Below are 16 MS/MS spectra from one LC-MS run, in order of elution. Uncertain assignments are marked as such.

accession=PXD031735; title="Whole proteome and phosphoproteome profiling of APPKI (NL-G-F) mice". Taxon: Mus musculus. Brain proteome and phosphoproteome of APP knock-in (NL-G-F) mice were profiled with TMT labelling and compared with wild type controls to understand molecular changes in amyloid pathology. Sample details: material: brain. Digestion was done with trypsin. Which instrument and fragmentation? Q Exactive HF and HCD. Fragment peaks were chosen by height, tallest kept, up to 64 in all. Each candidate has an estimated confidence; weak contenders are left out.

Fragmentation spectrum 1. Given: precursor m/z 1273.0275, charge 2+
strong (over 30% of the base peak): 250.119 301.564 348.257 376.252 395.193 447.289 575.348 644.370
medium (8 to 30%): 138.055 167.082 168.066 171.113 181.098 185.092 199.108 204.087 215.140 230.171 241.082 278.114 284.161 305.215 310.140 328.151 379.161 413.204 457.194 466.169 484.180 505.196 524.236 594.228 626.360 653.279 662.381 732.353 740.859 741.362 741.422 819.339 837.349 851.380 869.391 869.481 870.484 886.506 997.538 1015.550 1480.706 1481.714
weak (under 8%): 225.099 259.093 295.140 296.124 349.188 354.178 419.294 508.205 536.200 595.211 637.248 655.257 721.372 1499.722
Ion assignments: y2 +PV (215.140), b1 +[TMTpro]-A (376.252), b2 +A (447.289), b3 +Q (575.348), b4 +S (662.381), b7 +PQQ (1015.550), y3-H3PO4 (284.161), y4-H3PO4 (413.204), y8-H3PO4 (869.391), b4-H2O (644.370), b5-H2O (741.422), b6-H2O (869.481), b7-H2O (997.538), b12-H3PO4 (1480.706), b12-H3PO4++ (740.859), a1 (348.257), a2 (419.294), int. SP-H2O (167.082), int. PT-CO (171.113), int. PT-H2O (181.098), int. SP (185.092), int. PT (199.108), int. EE-H2O (241.082), int. EE (259.093), int. PTE-H2O (310.140), int. PTE (328.151), int. PQQ (354.178), int. PTEE (457.194), cleaved tag (305.215), b12-H3PO4++ isotope (741.362), b6-H2O isotope (870.484), b12-H3PO4 isotope (1481.714)
Call: [TMTpro]-AAQSPQQHS[Phospho]SGDPTEEES[Phospho]PV - toss-up / [TMTpro]-AAQSPQQHSS[Phospho]GDPTEEES[Phospho]PV - long shot / [TMTpro]-AAQS[Phospho]PQQHSSGDPTEEES[Phospho]PV - long shot
The fragments leave the site open.
Source protein: Monocarboxylate transporter 1 (Slc16a1, P53986)
Protein positions: 474-493

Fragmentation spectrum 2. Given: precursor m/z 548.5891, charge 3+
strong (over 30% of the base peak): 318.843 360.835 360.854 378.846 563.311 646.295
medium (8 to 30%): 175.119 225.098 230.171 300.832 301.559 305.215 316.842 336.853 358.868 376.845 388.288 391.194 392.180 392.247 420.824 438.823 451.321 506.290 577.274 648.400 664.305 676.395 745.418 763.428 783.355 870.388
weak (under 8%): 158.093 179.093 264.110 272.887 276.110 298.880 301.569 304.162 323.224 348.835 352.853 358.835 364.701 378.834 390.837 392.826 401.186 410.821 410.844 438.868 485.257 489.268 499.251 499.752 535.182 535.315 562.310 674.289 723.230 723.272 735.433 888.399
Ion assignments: y1 +R (175.119), y2 +E (304.162), y3 +S (391.194), y4 +W (577.274), b1 +[TMTpro]-S (392.247), b2 +N (506.290), b3 +G (563.311), b4 +L (676.395), b5 +S (763.428), y1-NH3 (158.093), y5-H3PO4 (646.295), y6-H3PO4 (783.355), y6-H3PO4++ (392.180), y7-H3PO4 (870.388), b2-NH3 (489.268), b5-H2O (745.418), b7-H3PO4++ (485.257), a3 (535.315), a4 (648.400), a5 (735.433), cleaved tag (305.215)
Call: [TMTpro]-SNGLSHS[Phospho]WSER - near certain
Modified residues: a TMTpro tag on the N-terminus and phosphorylation on S7
Monoisotopic mass: 1642.7425 Da
Matched intensity: 33%
Source protein: Disintegrin and metalloproteinase domain-containing protein 22 (Adam22, Q9R1V6)
Protein positions: 802-812

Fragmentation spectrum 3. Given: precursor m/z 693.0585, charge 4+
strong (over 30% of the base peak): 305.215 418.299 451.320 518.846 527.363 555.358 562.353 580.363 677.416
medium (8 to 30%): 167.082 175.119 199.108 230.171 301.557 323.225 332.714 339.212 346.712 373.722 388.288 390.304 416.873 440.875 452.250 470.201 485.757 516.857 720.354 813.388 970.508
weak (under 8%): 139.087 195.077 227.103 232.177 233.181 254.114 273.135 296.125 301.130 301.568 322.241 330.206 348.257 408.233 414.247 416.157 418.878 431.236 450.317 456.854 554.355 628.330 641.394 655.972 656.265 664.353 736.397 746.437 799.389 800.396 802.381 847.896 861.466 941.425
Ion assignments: y1 +K[TMTpro] (451.320), y2 +E (580.363), y3 +P (677.416), y3++ (339.212), b1 +[TMTpro]-L (418.299), b2 +H (555.358), b3++ +H (346.712), b5 +YD (970.508), b5++ (485.757), b7++ +ER (628.330), y2-H2O (562.353), y3-H2O++ (330.206), y4-H3PO4 (746.437), y4-H3PO4++ (373.722), y5-H3PO4 (861.466), y5-H2O (941.425), y5-H3PO4++ (431.236), b9-H3PO4++ (720.354), b11-H3PO4++ (813.388), a1 (390.304), a2 (527.363), int. PE-CO (199.108), int. PE (227.103), int. HY-CO (273.135), int. HY (301.130), int. HYD (416.157), cleaved tag (305.215)
Call: [TMTpro]-LHHYDERS[Phospho]DGESDS[Phospho]PEK[TMTpro] - very likely
Modified residues: a TMTpro tag on the N-terminus, phosphorylation on S8, phosphorylation on S14 and a TMTpro tag on K17
Monoisotopic mass: 2768.1977 Da
Matched intensity: 65%
Source protein: Amyloid-beta A4 precursor protein-binding family A member 1 (Apba1, B2RUJ5)
Protein positions: 239-255

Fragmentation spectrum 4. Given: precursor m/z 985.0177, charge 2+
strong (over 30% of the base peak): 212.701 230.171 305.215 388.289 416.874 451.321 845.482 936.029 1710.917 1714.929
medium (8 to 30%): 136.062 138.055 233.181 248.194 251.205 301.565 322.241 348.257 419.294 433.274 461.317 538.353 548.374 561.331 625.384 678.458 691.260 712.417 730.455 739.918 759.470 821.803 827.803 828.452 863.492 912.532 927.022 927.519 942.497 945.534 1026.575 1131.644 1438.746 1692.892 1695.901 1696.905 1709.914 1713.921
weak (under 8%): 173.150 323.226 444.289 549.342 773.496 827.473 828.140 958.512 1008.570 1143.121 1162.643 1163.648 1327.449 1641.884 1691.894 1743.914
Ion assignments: y1 +K[TMTpro] (451.321), y2 +S (538.353), y3 +S (625.384), y4 +S (712.417), y6 +SL (912.532), y7 +N (1026.575), b1 +[TMTpro]-R (461.317), y7-H2O (1008.570), b4-H3PO4 (730.455), b5-H3PO4 (845.482), precursor-H3PO4++ (936.029), cleaved tag (305.215)
Call: [TMTpro]-RTVS[Phospho]DNSLSSSK[TMTpro] - likely / [TMTpro]-RT[Phospho]VSDNSLSSSK[TMTpro] - long shot
The fragments leave the site open.
Source protein: Formin-binding protein 1 (Fnbp1, Q80TY0)
Protein positions: 293-304

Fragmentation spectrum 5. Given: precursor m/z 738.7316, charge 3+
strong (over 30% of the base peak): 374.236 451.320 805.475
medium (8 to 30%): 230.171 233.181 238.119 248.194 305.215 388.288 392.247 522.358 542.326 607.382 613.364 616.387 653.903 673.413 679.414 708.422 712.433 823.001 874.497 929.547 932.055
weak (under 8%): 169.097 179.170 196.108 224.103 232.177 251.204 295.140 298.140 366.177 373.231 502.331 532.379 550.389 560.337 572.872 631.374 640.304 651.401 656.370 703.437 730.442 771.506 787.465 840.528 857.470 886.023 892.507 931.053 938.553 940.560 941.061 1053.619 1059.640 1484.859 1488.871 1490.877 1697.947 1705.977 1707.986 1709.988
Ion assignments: y1 +K[TMTpro] (451.320), y2 +A (522.358), y3 +E (651.401), y4 +G (708.422), y5 +P (805.475), b3 +[TMTpro]-S[Phospho]PA (640.304), y5-H2O (787.465), y6-H3PO4 (874.497), y7-H3PO4++ (653.903), y8-H3PO4++ (703.437), y11-H3PO4++ (823.001), b3-H3PO4 (542.326), b4-H3PO4 (613.364), b5-H3PO4 (712.433), b6-H3PO4++ (572.872), b7-H3PO4++ (656.370), int. PAAVK[TMTpro] (771.506), cleaved tag (305.215)
Call: [TMTpro]-S[Phospho]PAAVK[TMTpro]S[Phospho]PGEAK[TMTpro] - near certain
Modified residues: a TMTpro tag on the N-terminus, phosphorylation on S1, a TMTpro tag on K6, phosphorylation on S7 and a TMTpro tag on K12
Monoisotopic mass: 2213.1680 Da
Matched intensity: 36%
Source protein: Neurofilament heavy polypeptide (Nefh, P19246)
Protein positions: 733-744

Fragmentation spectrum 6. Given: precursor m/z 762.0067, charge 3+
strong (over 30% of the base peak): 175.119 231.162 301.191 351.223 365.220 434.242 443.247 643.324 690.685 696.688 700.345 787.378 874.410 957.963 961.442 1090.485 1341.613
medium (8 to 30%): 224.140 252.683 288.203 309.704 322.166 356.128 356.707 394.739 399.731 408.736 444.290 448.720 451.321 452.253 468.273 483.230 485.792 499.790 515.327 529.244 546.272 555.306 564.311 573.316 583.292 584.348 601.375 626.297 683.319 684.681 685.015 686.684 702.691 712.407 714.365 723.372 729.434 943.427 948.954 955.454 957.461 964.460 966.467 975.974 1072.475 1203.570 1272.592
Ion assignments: y1 +R (175.119), y2 +I (288.203), y4 +PC[+58.0055] (546.272), y5 +P (643.324), y5++ (322.166), y6 +G (700.345), y7 +S (787.378), y8 +S (874.410), y9 +S (961.442), y10 +E (1090.485), y11 +L (1203.570), b1++ +[+304.2071]-R (231.162), y4-NH3 (529.244), y5-NH3 (626.297), y6-NH3 (683.319), y9-H2O (943.427), y10-H2O (1072.475), y12-H3PO4 (1272.592), b2-NH3 (515.327), b3-H3PO4 (601.375), b3-H3PO4++ (301.191), b4-H3PO4 (729.434), b4-H3PO4++ (365.220), b5-H3PO4++ (408.736), b5-H2O++ (448.720), int. PPC[+58.0055] (356.128)
Call: [+304.2071]-RAS[+79.9663]QSS[+79.9663]LESSSGPPC[+58.0055]IR - likely / [+304.2071]-RAS[+79.9663]QS[+79.9663]SLESSSGPPC[+58.0055]IR - long shot
The fragments leave the site open.
Source protein: Regulating synaptic membrane exocytosis protein 1 (Rims1, Q99NE5)
Protein positions: 1446-1462

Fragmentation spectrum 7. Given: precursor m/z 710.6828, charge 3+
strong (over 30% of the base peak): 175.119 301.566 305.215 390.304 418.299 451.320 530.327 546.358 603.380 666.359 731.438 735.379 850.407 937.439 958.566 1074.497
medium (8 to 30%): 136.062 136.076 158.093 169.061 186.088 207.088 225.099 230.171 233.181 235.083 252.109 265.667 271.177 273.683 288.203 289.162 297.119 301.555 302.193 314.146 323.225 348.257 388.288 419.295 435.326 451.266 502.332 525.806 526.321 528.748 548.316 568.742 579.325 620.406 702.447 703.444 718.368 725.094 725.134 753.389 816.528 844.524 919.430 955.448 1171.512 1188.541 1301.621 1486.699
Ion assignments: y1 +R (175.119), y2 +I (288.203), y3 +Y (451.266), y4 +Q (579.325), y5 +S (666.359), b1 +[TMTpro]-I (418.299), b2 +Q (546.358), b3 +G (603.380), b4 +Q (731.438), b5 +L (844.524), b6 +N (958.566), b7++ +H (548.316), y1-NH3 (158.093), y2-NH3 (271.177), y6-H3PO4 (735.379), y7-H3PO4 (850.407), y8-H3PO4 (937.439), y9-H3PO4 (1074.497), y10-H3PO4 (1188.541), y11-H3PO4 (1301.621), y13-H3PO4 (1486.699), a1 (390.304), a4 (703.444), a5 (816.528), int. QG (186.088), int. HS-H2O (207.088), int. HS (225.099), int. NH (252.109), int. QGQ (314.146), immonium Y (136.076), cleaved tag (305.215)
Call: [TMTpro]-IQGQLNHSDS[Phospho]SQYIR - very likely / [TMTpro]-IQGQLNHS[Phospho]DSSQYIR - long shot
The fragments leave the site open.
Modified residues: a TMTpro tag on the N-terminus and phosphorylation on S10
Monoisotopic mass: 2129.0227 Da
Matched intensity: 66%
Source protein: Ecotropic viral integration site 5 like (Evi5l, H3BKQ3)
Protein positions: 687-701

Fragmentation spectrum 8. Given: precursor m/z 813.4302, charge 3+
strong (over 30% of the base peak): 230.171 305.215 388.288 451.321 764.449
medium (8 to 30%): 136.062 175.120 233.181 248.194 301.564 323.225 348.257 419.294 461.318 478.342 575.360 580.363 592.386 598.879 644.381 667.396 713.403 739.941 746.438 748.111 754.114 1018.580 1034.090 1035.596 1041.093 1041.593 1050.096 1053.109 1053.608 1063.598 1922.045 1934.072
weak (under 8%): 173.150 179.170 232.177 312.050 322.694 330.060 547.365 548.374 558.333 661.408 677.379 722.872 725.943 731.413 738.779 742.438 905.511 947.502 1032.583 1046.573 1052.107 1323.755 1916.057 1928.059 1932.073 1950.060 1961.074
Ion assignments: y1 +K[TMTpro] (451.321), y2 +E (580.363), y3 +S (667.396), y4 +P (764.449), y5++ +K[TMTpro] (598.879), b1 +[TMTpro]-R (461.318), b2 +N (575.360), y4-H2O (746.438), b2-NH3 (558.333), b3-H3PO4 (644.381), b3-H3PO4++ (322.694), b4-H3PO4 (731.413), a2 (547.365), cleaved tag (305.215)
Call: [TMTpro]-RNS[Phospho]SFS[Phospho]VK[TMTpro]PSEK[TMTpro] - very likely / [TMTpro]-RNS[Phospho]S[Phospho]FSVK[TMTpro]PSEK[TMTpro] - long shot
The fragments leave the site open.
Modified residues: a TMTpro tag on the N-terminus, phosphorylation on S3, phosphorylation on S6, a TMTpro tag on K8 and a TMTpro tag on K12
Monoisotopic mass: 2437.2589 Da
Matched intensity: 37%
Source protein: DENN domain containing 4A (Dennd4a, E9Q8V6)
Protein positions: 1149-1160

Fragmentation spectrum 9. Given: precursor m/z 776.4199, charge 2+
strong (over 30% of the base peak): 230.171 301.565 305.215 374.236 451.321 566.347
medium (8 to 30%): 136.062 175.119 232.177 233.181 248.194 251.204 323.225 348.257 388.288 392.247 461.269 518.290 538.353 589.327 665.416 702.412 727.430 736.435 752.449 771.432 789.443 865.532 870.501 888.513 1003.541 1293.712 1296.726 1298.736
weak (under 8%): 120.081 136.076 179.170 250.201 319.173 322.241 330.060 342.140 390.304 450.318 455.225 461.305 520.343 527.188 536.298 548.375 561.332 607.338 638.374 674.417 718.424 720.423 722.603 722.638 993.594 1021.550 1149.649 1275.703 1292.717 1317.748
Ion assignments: y1 +K[TMTpro] (451.321), y2 +D (566.347), y3 +V (665.416), y4 +S (752.449), y5 +L (865.532), y7 +GA (993.594), b1 +[TMTpro]-S (392.247), b2-H3PO4 (461.269), b3-H3PO4 (518.290), b4-H3PO4 (589.327), b5-H3PO4 (702.412), b6-H3PO4 (789.443), b7-H3PO4 (888.513), b8-H3PO4 (1003.541), precursor-H3PO4++ (727.430), cleaved tag (305.215)
Call: [TMTpro]-SS[Phospho]GALSVDK[TMTpro] - likely / [TMTpro]-S[Phospho]SGALSVDK[TMTpro] - long shot
The fragments leave the site open.
Source protein: Microtubule-associated protein 4 (Map4, P27546)
Protein positions: 871-879

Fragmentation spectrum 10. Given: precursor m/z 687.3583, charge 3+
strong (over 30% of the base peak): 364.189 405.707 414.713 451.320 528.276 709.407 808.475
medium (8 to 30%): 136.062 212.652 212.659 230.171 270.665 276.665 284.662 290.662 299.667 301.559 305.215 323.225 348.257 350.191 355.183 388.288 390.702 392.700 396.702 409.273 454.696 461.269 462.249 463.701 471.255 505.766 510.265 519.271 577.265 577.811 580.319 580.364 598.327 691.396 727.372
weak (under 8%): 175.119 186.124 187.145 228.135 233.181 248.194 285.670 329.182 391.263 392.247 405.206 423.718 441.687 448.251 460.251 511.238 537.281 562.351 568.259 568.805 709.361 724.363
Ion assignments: y1 +K[TMTpro] (451.320), y2 +E (580.364), y3 +E (709.407), y4 +V (808.475), b1 +[TMTpro]-S (392.247), b5++ (463.701), b7++ +LN (577.265), y2-H2O (562.351), y3-H2O (691.396), b2-H3PO4 (461.269), b3-H3PO4 (598.327), b3-H3PO4++ (299.667), b4-H3PO4 (727.372), b4-H3PO4++ (364.189), b5-H3PO4++ (414.713), b5-H2O++ (454.696), b6-H3PO4++ (471.255), b6-H2O++ (511.238), b7-H3PO4++ (528.276), b7-H2O++ (568.259), b8-H3PO4++ (577.811), int. LN (228.135), int. TLN (329.182), cleaved tag (305.215)
Call: [TMTpro]-SS[Phospho]HETLNVVEEK[TMTpro] - very likely / [TMTpro]-S[Phospho]SHETLNVVEEK[TMTpro] - long shot
The fragments leave the site open.
Modified residues: a TMTpro tag on the N-terminus, phosphorylation on S2 and a TMTpro tag on K12
Monoisotopic mass: 2059.0484 Da
Matched intensity: 49%
Source protein: Band 4.1-like protein 2 (Epb41l2, O70318)
Protein positions: 665-676

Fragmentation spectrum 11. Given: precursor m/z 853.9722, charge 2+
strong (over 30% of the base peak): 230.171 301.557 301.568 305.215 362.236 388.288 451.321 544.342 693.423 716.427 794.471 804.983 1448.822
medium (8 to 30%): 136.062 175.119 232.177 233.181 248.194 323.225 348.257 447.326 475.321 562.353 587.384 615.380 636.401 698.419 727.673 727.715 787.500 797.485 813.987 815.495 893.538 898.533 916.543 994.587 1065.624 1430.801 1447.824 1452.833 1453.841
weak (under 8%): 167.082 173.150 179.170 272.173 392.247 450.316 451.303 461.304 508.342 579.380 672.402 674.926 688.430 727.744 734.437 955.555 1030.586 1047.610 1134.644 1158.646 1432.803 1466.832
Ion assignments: y1 +K[TMTpro] (451.321), y2 +Q (579.380), y3 +G (636.401), y4 +G (693.423), y5 +T (794.471), y6 +V (893.538), y7 +T (994.587), y8 +A (1065.624), b1 +[TMTpro]-G (362.236), b2 +L (475.321), y2-NH3 (562.353), y8-H2O (1047.610), y9-H3PO4 (1134.644), b3-H3PO4 (544.342), b4-H3PO4 (615.380), b5-H3PO4 (716.427), b6-H3PO4 (815.495), b7-H3PO4 (916.543), b9-H3PO4 (1030.586), b10-H3PO4 (1158.646), a2 (447.326), precursor-H3PO4++ (804.983), cleaved tag (305.215)
Call: [TMTpro]-GLS[Phospho]ATVTGGQK[TMTpro] - near certain
Modified residues: a TMTpro tag on the N-terminus, phosphorylation on S3 and a TMTpro tag on K11
Monoisotopic mass: 1705.9261 Da
Matched intensity: 54%
Source protein: Myelin proteolipid protein (Plp1, P60202)
Protein positions: 112-122

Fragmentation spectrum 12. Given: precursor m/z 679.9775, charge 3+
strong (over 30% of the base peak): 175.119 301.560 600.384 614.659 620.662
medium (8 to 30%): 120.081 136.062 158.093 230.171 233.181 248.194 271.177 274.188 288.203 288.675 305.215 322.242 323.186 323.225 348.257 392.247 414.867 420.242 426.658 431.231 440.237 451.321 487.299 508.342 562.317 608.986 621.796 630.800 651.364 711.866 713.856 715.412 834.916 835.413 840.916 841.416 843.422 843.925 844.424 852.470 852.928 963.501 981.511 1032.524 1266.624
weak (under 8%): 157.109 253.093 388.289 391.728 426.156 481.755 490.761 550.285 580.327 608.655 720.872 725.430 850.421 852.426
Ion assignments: y1 +R (175.119), y2 +L (288.203), y4 +AQ (487.299), y5 +L (600.384), y6 +D (715.412), y7 +H (852.470), y8 +E (981.511), b1 +[TMTpro]-D (420.242), b2++ +R (288.675), y1-H2O (157.109), y1-NH3 (158.093), y2-NH3 (271.177), y8-H2O (963.501), b3-H3PO4++ (323.186), a1 (392.247), immonium F (120.081), cleaved tag (305.215)
Call: [TMTpro]-DRS[Phospho]FS[Phospho]EHDLAQLR - near certain
Modified residues: a TMTpro tag on the N-terminus, phosphorylation on S3 and phosphorylation on S5
Monoisotopic mass: 2036.9043 Da
Matched intensity: 39%
Source protein: Protein spire homolog 2 (Spire2, Q8K1S6)
Protein positions: 441-453

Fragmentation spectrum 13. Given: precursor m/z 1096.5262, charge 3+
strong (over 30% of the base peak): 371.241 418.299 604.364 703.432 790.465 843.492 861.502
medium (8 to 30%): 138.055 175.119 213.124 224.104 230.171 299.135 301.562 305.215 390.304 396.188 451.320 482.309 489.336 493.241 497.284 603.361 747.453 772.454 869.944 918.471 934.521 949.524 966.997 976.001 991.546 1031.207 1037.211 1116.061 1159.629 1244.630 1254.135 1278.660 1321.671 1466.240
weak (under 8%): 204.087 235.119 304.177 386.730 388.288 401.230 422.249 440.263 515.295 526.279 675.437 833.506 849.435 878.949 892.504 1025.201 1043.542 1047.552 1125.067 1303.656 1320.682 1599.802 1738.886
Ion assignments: y1 +R (175.119), y3 +PV (371.241), b1 +[TMTpro]-L (418.299), b2 +A (489.336), b3 +D (604.364), b4 +V (703.432), b5 +S (790.465), b6 +A (861.502), b10 (1159.629), y4-H3PO4 (440.263), y5-H3PO4 (497.284), y9-H3PO4 (934.521), y10-H3PO4 (991.546), b5-H2O (772.454), b6-H2O (843.492), a1 (390.304), a4 (675.437), a6 (833.506), int. PH (235.119), int. PSGG (299.135), int. PSGGP (396.188), int. PSGGPP (493.241), int. PPPPH (526.279), cleaved tag (305.215)
Call: [TMTpro]-LADVSAPSGGPPPPHS[Phospho]PYSGPPSRGS[Phospho]PVR - long shot / [TMTpro]-LADVSAPSGGPPPPHSPYS[Phospho]GPPSRGS[Phospho]PVR - long shot / [TMTpro]-LADVSAPS[Phospho]GGPPPPHSPYSGPPSRGS[Phospho]PVR - long shot
The fragments leave the site open.

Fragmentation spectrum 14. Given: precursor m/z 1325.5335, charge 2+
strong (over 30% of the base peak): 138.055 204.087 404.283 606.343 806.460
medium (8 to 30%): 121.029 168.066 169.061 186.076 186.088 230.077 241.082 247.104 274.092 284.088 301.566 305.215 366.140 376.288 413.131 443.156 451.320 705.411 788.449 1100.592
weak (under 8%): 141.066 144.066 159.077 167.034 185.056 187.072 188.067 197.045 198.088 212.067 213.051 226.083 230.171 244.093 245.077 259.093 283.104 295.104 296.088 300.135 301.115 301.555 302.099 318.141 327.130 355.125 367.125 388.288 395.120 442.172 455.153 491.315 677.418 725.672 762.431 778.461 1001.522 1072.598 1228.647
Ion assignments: y2 +NN (247.104), y3 +A (318.141), b1 +[TMTpro]-V (404.283), b2 +S (491.315), b3 +D (606.343), b4 +V (705.411), b5 +T (806.460), y2-NH3 (230.077), y3-NH3 (301.115), b5-H2O (788.449), a1 (376.288), a4 (677.418), a5 (778.461), int. GDA (244.093), int. EGD-H2O (284.088), int. EGD (302.099), int. VTS[Phospho]S (455.153), cleaved tag (305.215)
Call: [TMTpro]-VSDVTS[Phospho]SGVQS[Phospho]FDEEEGDANN - toss-up / [TMTpro]-VSDVTSS[Phospho]GVQS[Phospho]FDEEEGDANN - long shot / [TMTpro]-VSDVTS[Phospho]S[Phospho]GVQSFDEEEGDANN - long shot
The fragments leave the site open.
Source protein: Protein FAM131B (Fam131b, Q3TY60)
Protein positions: 312-332

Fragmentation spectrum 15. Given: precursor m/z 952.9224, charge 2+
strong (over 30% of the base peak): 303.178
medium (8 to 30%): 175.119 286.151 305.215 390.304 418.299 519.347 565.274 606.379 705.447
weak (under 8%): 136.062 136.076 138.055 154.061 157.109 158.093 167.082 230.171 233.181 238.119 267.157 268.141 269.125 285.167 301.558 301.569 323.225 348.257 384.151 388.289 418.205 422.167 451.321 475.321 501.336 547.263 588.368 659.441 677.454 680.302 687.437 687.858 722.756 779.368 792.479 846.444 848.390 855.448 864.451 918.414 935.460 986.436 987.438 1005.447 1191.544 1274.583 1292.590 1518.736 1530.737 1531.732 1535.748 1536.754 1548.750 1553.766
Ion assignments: y1 +R (175.119), y2 +Q (303.178), y3 +D (418.205), y4 +F (565.274), y5 +D (680.302), y6 +V (779.368), b1 +[TMTpro]-L (418.299), b2 +T (519.347), b3 +S (606.379), b4 +V (705.447), b5 +S (792.479), y1-H2O (157.109), y1-NH3 (158.093), y2-H2O (285.167), y2-NH3 (286.151), y4-H2O (547.263), y7-H3PO4 (848.390), b2-H2O (501.336), b3-H2O (588.368), b4-H2O (687.437), a1 (390.304), a4 (677.454), cleaved tag (305.215)
Call: [TMTpro]-LTSVSS[Phospho]S[Phospho]VDFDQR - very likely
Modified residues: a TMTpro tag on the N-terminus, phosphorylation on S6 and phosphorylation on S7
Monoisotopic mass: 1903.8290 Da
Matched intensity: 67%
Source protein: Mechanosensitive cation channel TMEM63B (Tmem63b, Q3TWI9)
Protein positions: 109-121

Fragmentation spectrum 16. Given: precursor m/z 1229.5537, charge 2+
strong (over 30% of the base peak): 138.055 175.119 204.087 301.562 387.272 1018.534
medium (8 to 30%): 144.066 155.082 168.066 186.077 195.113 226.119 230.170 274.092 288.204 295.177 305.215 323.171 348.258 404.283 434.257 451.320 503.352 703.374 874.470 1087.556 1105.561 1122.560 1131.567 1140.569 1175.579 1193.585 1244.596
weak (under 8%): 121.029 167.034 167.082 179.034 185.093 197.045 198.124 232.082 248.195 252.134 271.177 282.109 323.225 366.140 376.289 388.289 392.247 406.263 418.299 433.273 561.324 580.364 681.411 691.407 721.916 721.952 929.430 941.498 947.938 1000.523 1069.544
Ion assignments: y1 +R (175.119), y2 +I (288.204), y3 +V (387.272), y6 +SND (703.374), y9 +PAF (1018.534), b1 +[TMTpro]-E (434.257), b3 +TR (691.407), y2-NH3 (271.177), y9-H2O (1000.523), y10-H3PO4 (1087.556), b5-H3PO4 (874.470), b7-H3PO4 (1175.579), a1 (406.263), cleaved tag (305.215)
Call: [TMTpro]-ETRNS[Phospho]WDS[Phospho]PAFSNDVIR - likely / [TMTpro]-ET[Phospho]RNSWDS[Phospho]PAFSNDVIR - long shot
The fragments leave the site open.
Source protein: IQ motif and SEC7 domain-containing protein 1 (Iqsec1, Q8R0S2)
Protein positions: 506-522